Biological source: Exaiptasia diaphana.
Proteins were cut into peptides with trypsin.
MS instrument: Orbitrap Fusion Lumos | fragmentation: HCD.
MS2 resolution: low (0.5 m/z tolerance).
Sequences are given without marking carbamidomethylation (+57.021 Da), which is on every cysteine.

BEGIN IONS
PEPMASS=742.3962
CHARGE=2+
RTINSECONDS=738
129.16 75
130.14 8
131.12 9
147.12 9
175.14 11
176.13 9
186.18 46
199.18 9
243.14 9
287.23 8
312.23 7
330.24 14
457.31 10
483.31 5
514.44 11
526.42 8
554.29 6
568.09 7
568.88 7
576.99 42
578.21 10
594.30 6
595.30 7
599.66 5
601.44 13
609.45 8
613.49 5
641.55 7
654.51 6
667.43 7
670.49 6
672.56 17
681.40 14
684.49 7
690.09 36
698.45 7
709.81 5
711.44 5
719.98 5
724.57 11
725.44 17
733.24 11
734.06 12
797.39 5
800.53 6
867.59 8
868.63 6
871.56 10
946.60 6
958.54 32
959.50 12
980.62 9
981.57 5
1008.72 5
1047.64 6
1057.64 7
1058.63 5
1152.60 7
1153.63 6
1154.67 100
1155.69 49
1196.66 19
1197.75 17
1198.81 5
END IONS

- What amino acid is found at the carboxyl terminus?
  Residue: lysine (K).

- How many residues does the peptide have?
  It contains 16 residues.

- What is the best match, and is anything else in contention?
  * SGGKPVSAQASGPNVK [99%]

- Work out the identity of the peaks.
  129.16  y1-18
147.12  y1
312.23  b4-18
330.24  b4
457.31  y4
514.44  y5
526.42  b6
568.88  y12-18^2
595.30  b7-18
601.44  y6
613.49  b7
654.51  y7-18
667.43  b8-17
670.49  y14^2
672.56  y7
684.49  b8
690.09  y15-18^2
733.24  precursor-18^2
800.53  y8
871.56  y9
958.54  y10
959.50  y10+i
1057.64  y11
1058.63  y11+i
1154.67  y12
1155.69  y12+i

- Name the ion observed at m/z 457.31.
  m/z 457.31 = y4; the last 4 residues (PNVK), charge 1+.

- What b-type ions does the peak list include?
  b4, b6, b7 and b8.

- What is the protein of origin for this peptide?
  Alanine--tRNA ligase (A0A913XWS2), residues 930 to 945.